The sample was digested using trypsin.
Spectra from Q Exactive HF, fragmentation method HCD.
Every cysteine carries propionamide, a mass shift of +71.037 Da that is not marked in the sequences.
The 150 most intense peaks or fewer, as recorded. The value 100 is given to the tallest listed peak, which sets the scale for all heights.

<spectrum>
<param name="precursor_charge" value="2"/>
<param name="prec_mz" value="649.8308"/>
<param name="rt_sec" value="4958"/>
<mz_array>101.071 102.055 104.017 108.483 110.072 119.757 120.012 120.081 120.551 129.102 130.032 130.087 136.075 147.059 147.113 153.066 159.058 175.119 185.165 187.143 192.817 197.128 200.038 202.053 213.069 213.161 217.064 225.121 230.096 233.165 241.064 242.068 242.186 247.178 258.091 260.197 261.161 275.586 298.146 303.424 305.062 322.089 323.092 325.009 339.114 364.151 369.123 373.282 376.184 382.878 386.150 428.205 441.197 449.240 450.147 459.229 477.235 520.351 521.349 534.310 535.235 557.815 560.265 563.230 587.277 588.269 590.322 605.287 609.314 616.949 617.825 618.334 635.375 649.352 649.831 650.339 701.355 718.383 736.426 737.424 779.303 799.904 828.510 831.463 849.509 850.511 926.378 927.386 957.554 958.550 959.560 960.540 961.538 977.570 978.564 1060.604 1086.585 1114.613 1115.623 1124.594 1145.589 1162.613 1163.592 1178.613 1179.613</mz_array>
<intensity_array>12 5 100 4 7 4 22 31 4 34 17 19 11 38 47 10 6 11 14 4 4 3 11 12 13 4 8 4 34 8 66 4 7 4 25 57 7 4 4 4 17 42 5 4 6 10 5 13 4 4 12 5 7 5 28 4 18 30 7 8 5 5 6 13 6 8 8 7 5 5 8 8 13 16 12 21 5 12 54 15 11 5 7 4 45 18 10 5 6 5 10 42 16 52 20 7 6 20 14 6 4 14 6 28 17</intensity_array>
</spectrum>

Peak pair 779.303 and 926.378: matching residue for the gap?
A gap of 147.075 fits phenylalanine (F), residue mass 147.068.

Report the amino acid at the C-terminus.
K = lysine.

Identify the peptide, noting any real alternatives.
CM(ox)QLTDFILK (prob. 0.99)

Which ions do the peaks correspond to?
Q immonium (101.071); F immonium (120.081); y1-H2O (129.102); y1-NH3 (130.087); a1 (147.059); y1 (147.113); internal FI-CO (233.165); y2-H2O (242.186); b2-CH4SO (258.091); y2 (260.197); internal FI (261.161); b2 (322.089); b2 13C (323.092); internal TDF (364.151); y3 (373.282); internal DFI (376.184); b3-CH4SO (386.150); b3 (450.147); internal LTDF (477.235); y4 (520.351); y4 13C (521.349); a4 (535.235); b4 (563.230); p-CH4SO^2 (617.825); y5 (635.375); p^2 (649.831); y6 (736.426); y6 13C (737.424); b6 (779.303); y7 (849.509); y7 13C (850.511); b7 (926.378); b7 13C (927.386); y8-H2O (959.560); y8-NH3 (960.540); y8-NH3 13C (961.538); y8 (977.570); y8 13C (978.564); y9-CH4SO (1060.604); y9 (1124.594)

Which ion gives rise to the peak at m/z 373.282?
m/z 373.282 is labelled y3, which refers to the last 3 residues (ILK), charge 1+.

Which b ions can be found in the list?
b2, b3, b4, b6 and b7.

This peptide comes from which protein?
Large ribosomal subunit protein eL14 (RPL14, P50914), residues 54 to 63.

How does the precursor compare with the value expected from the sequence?
The expected m/z is 649.8278, making the error +4.6 ppm.